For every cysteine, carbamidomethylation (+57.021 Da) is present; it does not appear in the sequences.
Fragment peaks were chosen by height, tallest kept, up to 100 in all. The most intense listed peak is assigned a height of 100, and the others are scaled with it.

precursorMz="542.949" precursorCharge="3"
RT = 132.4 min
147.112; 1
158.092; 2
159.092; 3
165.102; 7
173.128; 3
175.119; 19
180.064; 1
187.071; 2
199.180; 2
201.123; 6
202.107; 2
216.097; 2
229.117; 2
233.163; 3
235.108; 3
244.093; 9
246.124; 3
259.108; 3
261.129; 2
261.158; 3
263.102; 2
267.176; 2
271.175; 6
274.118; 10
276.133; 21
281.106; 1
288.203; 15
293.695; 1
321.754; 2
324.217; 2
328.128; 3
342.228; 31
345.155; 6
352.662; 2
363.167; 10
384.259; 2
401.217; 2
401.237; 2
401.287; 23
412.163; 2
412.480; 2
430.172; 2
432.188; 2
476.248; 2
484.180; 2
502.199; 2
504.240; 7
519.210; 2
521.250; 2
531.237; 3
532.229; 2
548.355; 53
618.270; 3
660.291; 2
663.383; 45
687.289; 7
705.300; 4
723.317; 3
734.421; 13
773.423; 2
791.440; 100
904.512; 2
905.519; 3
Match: FQSWSSIGADFLIR - 0.99
Modifications: none | Elemental formula: C76H111N19O21 | Calculated monoisotopic mass: 1625.8202 Da | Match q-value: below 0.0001 | Protein: Tol-Pal system protein TolB (tolB, Q6MRB2) | Position in protein: 108-121 | Stretches of unproven order: F1-Q2, W4-I7
What each peak is: y1 (175.12); y2 (288.20); y3 (401.29); y4 (548.36); y5 (663.38); y6 (734.42); y7 (791.44); b2 (276.13); b3 (363.17); y1-NH3 (158.09); y2-NH3 (271.18); y3-NH3 (384.26); b2-NH3 (259.11); b3-H2O (345.16); b4-H2O (531.24); b5-H2O (618.27); b6-H2O (705.30); int. SI-CO (173.13); int. AD (187.07); int. SI (201.12); int. QS (216.10); int. FL-CO (233.16); int. DF-CO (235.11); int. GAD (244.09); int. SW-CO (246.12); int. FL (261.16); int. DF (263.10); int. SW (274.12); Imm-W (159.09)

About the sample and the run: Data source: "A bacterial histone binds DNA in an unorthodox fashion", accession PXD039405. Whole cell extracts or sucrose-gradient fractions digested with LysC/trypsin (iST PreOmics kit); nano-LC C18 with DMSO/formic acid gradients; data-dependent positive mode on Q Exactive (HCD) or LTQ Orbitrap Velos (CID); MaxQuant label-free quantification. Sample details: organism: Bdellovibrio bacteriovorus; material: cells; extract: whole cell extract; method: Q Exactive, HCD, 120 min gradient. The digest was prepared with trypsin. Fragmentation = HCD.